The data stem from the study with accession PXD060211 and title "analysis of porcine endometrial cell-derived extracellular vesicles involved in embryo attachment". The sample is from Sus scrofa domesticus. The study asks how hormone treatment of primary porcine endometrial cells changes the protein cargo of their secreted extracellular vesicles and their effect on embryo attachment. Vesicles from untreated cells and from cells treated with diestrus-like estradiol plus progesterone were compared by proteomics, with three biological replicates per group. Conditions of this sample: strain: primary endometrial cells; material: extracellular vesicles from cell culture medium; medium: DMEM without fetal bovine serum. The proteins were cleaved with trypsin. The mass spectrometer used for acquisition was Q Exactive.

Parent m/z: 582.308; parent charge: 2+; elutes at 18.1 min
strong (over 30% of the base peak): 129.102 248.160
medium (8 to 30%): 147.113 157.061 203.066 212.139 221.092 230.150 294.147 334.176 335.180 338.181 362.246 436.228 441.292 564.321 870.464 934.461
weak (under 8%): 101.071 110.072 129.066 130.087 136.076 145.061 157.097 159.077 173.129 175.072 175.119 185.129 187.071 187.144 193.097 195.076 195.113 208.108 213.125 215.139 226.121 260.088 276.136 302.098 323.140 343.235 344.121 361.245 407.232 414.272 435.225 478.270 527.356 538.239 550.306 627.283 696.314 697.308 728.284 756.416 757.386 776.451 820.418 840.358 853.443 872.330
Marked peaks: y1+ at 147.11 | y2+ at 294.15 | y3+ at 407.23 | y4+ at 478.27 | y7+ at 820.42 | y8+ at 934.46 | b2+ at 230.15 | b7+ at 757.39 | b8+ at 870.46 | y1-H2O+ at 129.10 | y1-NH3+ at 130.09 | y2-H2O+ at 276.14 | y3-CH4SO+ at 343.24 | y4-CH4SO+ at 414.27 | y5-CH4SO+ at 527.36 | b2-H2O+ at 212.14 | b2-NH3+ at 213.13 | b8-NH3+ at 853.44 | parent-CH4SO++ at 550.31 | int. NND at 344.12
Potential peptides:
- TKNNDIALM[Oxidation]K (prob. 99%)
Chemical formula: C48H86N14O17S; Calculated monoisotopic mass: 1162.6016 Da; Bond coverage: 6 of 9; Precursor neutral mass: 1162.601 Da; Residues whose order the peaks leave open: T1-K2, N4-I6